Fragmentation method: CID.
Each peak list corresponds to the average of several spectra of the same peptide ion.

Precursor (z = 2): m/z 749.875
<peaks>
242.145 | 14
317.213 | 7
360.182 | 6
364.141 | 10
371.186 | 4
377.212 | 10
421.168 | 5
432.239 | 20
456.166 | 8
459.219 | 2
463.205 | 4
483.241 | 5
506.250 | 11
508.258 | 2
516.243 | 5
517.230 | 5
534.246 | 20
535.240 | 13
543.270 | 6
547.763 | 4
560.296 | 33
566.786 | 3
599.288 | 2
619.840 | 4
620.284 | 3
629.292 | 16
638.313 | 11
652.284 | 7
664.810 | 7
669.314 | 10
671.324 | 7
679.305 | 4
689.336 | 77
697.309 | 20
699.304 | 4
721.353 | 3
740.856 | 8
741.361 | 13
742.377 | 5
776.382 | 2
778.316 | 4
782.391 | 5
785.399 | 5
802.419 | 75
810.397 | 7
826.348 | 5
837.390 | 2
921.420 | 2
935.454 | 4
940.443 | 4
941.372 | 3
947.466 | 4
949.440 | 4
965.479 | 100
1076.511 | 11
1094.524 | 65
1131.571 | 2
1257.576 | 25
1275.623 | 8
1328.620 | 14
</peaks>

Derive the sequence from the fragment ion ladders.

A precursor at m/z 749.875 with charge 2+ means a neutral mass of 1497.735 Da.

For the y series, read from the C-terminus and start from water plus a proton (19.018):
y(n) 317.213: +298.195 = a gap, left open
y(n) 432.239: +115.026 = D
y(n) 560.296: +128.057 = Q
y(n) 689.336: +129.040 = E
y(n) 802.419: +113.083 = L/I
y(n) 965.479: +163.060 = Y
y(n) 1094.524: +129.045 = E
y(n) 1257.576: +163.052 = Y
y(n) 1328.620: +71.044 = A
Remaining mass between the last y ion and MH+: 170.12 = a gap, perhaps A + V, or G + L/I

b ladder (N-terminus first), start = proton (1.007):
b(n) 242.145: +241.138 = a gap, perhaps L/I + Q
b(n) 534.246: +292.101 = a gap, perhaps E + Y
b(n) 697.309: +163.063 = Y
b(n) 810.397: +113.088 = L/I

That gives (170.12 Da)AYEYLEQD(298.195 Da); these steps do not settle the rest. L = Leu or Ile.

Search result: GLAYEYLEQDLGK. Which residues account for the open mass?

- GL: calculated 170.106, observed 170.12
- LGK: calculated 298.200, observed 298.195
Total: 1497.735 Da calculated, 1497.735 Da from the precursor.

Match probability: 0.99
Matched peaks: b3 at 242.145, y3 at 317.213, AYE internal at 364.141, LEQ internal at 371.186, y4 at 432.239, YEY internal at 456.166, y8^2+ at 483.241, a5 at 506.250, b5-18 at 516.243, b5 at 534.246, b5 M+1 at 535.240, y5-17 at 543.270, y9^2+ at 547.763, y5 at 560.296, y10-18^2+ at 620.284, y10^2+ at 629.292, y11^2+ at 664.810, a6 at 669.314, y6-18 at 671.324, b6-18 at 679.305, y6 at 689.336, b6 at 697.309, y12^2+ at 721.353, prec-18^2+ at 740.856, prec-18^2+ M+1 at 741.361, a7 at 782.391, y7-17 at 785.399, y7 at 802.419, b7 at 810.397, b8-18 at 921.420, y8-18 at 947.466, y8 at 965.479, y9-18 at 1076.511, y9 at 1094.524, y10 at 1257.576, y11 at 1328.620